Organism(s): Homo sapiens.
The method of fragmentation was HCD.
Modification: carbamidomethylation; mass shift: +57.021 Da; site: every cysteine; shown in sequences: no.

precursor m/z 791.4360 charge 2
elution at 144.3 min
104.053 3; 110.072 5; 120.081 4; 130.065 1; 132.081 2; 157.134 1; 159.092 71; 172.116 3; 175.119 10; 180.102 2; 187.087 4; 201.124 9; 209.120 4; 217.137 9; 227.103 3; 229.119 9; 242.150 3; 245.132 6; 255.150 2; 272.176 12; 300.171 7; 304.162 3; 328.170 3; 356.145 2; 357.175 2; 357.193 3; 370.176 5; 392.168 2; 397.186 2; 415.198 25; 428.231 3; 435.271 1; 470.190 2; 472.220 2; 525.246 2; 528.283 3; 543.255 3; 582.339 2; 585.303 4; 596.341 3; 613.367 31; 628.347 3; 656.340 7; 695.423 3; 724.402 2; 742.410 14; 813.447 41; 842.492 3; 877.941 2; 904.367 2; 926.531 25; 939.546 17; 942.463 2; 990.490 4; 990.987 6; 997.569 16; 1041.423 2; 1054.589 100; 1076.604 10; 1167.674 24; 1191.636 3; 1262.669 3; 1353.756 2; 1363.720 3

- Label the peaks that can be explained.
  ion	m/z
y(10)	1054.589
immonium W	159.092
y(7)	813.447
y(5)	613.367
y(8)	926.531
b(3)	415.198
y(11)	1167.674
y(9)	997.569
y(6)	742.410
internal-IW-CO	272.176
y(1)	175.119
a(2)	201.124
b(2)	229.119
b(6)	656.340
internal-IW	300.171
b(5)	585.303
y(5)-NH3	596.341
b(4)	528.283
internal-WIGA	428.231
y(2)	304.162
internal-IGA	242.150
internal-EP	227.103
a(6)	628.347
internal-WIG	357.193
y(12)	1353.756
y(6)-H2O	724.402
b(3)-H2O	397.186

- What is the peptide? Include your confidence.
  DIWIGAIAEPLVER
Probability: 99%
Other candidates: none in contention
Looks chimeric with: MLM(ox)PEENFTADHPFLFFIR [z=3] - b(2) 245.132, b(3) 392.168, y(3) 435.271, y(4) 582.339, y(5) 695.423, y(6) 842.492, y(7) 939.546, y(8) 1076.604, y(9) 1191.636, y(10) 1262.669, y(11) 1363.720